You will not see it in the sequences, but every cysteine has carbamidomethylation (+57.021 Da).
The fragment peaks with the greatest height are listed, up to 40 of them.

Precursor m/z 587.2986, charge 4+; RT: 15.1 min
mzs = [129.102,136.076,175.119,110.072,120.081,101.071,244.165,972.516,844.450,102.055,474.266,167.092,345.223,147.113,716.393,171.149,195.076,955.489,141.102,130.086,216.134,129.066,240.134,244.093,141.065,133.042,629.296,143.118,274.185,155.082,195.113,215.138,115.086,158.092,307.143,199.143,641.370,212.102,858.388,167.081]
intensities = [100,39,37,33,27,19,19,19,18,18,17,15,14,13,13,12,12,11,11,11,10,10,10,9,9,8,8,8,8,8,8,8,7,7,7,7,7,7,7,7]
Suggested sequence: QM[Oxidation]KELQAANESKQQELEAVR, probability 90%
Mods: oxidation on M2
Mass error: +0.3 ppm
Intensity explained: 32%
Source protein: Switch-associated protein 70 (SWAP70, Q9UH65)
Position in protein: 340-359
Precursor neutral mass: 2345.165 Da
Residues whose order the peaks leave open: Q1-K12, E15-L16
Marked peaks:
m/z 175.119: y1+
m/z 274.185: y2+
m/z 345.223: y3+
m/z 474.266: y4+
m/z 716.393: y6+
m/z 844.450: y7+
m/z 972.516: y8+
m/z 158.092: y1-NH3+
m/z 955.489: y8-NH3+
m/z 212.102: b2-CH4SO+
m/z 629.296: b5-NH3+
m/z 101.071: a1+
m/z 102.055: imm. E

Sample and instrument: The sample analysed here came from Homo sapiens. Sample conditions: strain: HUVEC (primary human umbilical vein endothelial cells); material: endothelial cells; extract: cytoplasmic protein fraction; treatment: untreated control; method: Q Exactive, data-dependent acquisition, label-free. Digestion enzyme: trypsin. Fragmentation type: HCD.